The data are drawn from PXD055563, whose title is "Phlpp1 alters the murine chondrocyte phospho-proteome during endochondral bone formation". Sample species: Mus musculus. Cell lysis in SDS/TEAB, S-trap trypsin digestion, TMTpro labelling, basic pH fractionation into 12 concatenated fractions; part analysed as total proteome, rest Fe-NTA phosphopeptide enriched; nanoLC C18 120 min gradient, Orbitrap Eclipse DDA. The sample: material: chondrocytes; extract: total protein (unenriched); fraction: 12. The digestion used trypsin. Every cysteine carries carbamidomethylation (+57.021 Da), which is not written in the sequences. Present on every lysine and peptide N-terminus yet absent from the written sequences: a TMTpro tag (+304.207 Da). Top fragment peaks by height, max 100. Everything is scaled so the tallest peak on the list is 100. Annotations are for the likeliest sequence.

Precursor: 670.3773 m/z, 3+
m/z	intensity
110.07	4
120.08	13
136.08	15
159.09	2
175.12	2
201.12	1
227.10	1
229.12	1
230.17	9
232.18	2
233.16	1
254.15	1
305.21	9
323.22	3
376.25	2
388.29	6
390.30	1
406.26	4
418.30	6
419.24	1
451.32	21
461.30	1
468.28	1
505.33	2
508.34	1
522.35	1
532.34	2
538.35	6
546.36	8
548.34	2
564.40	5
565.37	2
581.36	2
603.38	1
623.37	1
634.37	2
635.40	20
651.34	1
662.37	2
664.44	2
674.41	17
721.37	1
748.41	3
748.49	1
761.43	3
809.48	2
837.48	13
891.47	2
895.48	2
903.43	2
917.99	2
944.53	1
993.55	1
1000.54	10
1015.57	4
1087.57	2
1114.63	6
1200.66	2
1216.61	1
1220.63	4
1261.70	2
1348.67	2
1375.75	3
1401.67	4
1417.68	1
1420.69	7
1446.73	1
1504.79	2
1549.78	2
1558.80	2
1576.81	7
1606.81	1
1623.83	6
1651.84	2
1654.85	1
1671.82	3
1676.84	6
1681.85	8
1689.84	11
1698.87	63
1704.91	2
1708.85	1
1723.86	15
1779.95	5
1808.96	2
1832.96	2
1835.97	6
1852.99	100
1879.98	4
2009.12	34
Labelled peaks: none
Possible identities: none found
Precursor neutral mass: 2008.110 Da